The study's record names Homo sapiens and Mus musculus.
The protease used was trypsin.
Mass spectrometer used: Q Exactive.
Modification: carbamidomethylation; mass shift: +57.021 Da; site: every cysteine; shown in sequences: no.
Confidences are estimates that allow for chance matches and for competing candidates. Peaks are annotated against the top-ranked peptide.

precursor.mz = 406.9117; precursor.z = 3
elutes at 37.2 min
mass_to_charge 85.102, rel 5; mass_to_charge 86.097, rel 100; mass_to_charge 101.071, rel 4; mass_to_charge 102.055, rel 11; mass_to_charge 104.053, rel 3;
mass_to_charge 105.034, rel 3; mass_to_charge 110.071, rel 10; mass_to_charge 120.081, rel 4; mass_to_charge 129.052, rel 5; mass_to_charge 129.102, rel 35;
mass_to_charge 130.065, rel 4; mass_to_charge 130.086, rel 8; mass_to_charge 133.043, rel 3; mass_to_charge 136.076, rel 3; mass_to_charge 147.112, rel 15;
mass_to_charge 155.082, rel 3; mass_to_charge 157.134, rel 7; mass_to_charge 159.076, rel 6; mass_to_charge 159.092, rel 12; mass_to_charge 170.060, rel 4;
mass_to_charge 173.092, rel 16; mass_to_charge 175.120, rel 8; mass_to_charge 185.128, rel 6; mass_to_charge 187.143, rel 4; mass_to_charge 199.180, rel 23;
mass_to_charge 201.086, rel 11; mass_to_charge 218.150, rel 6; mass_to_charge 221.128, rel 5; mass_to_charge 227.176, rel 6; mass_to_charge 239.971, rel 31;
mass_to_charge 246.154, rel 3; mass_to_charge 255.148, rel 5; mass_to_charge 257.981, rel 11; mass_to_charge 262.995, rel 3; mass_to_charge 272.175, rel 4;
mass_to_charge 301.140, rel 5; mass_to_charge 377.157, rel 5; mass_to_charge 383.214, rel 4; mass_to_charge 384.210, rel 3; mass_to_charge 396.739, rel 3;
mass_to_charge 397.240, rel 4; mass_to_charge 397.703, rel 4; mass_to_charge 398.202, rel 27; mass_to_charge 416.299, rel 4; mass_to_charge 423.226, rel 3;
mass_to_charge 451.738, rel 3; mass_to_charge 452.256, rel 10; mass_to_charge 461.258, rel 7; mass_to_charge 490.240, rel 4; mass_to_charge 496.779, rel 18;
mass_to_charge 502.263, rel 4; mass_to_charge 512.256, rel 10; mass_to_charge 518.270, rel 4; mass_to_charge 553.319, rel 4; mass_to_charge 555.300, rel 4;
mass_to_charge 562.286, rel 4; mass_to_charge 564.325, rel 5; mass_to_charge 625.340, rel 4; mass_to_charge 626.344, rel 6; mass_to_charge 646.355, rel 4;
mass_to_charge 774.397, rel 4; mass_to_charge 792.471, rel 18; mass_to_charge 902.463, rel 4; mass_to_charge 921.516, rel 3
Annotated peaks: 86.097: L/I immonium | 102.055: E immonium | 120.081: F immonium | 129.102: y1-H2O | 130.086: y1-NH3 | 147.112: y1 | 199.180: a2 | 227.176: b2 | 396.739: y8^2+ | 452.256: y9-H2O^2+ | 461.258: y9^2+ | 496.779: y10^2+ | 553.319: y11^2+ | 792.471: y8 | 921.516: y9
Suggested sequence: ILAEGGGAKFKK (good, 90%)
Chemical formula: C56H95N15O15
Calculated monoisotopic mass: 1217.7132 Da
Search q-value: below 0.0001
Precursor neutral mass: 1217.713 Da
Order not fixed by the main ion series: G5-K11